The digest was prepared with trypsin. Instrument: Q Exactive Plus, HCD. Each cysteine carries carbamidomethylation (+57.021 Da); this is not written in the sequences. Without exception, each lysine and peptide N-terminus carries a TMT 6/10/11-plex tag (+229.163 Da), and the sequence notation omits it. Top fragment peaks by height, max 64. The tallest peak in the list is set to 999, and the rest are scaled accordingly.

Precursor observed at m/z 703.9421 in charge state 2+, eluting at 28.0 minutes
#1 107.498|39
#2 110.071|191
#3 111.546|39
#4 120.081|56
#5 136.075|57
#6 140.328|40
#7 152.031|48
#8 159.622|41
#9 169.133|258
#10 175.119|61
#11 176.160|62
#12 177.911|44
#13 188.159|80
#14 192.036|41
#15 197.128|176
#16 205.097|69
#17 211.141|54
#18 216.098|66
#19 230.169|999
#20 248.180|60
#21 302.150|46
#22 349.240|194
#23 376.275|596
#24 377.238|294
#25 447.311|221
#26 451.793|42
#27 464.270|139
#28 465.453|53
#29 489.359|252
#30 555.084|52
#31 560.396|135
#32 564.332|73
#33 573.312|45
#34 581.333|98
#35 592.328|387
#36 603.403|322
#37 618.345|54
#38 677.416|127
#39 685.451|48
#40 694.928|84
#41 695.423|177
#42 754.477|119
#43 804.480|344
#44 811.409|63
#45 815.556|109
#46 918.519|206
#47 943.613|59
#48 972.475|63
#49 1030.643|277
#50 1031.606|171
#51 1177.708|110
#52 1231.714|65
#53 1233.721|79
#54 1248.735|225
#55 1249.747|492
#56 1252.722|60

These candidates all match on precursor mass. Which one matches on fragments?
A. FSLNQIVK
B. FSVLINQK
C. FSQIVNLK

FSQIVNLK (C). Matches (b and y ions) = 6 for A, 6 for B and 12 for C.

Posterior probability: 99%
What each peak is: [(376.275, "y1"), (489.359, "y2"), (603.403, "y3"), (815.556, "y5"), (943.613, "y6"), (1030.643, "y7"), (377.238, "b1"), (464.270, "b2"), (592.328, "b3"), (804.480, "b5"), (918.519, "b6"), (1031.606, "b7"), (349.240, "a1"), (564.332, "a3"), (695.423, "precursor-NH3^2"), (216.098, "int(SQ)"), (120.081, "immonium F"), (230.169, "cleaved tag")]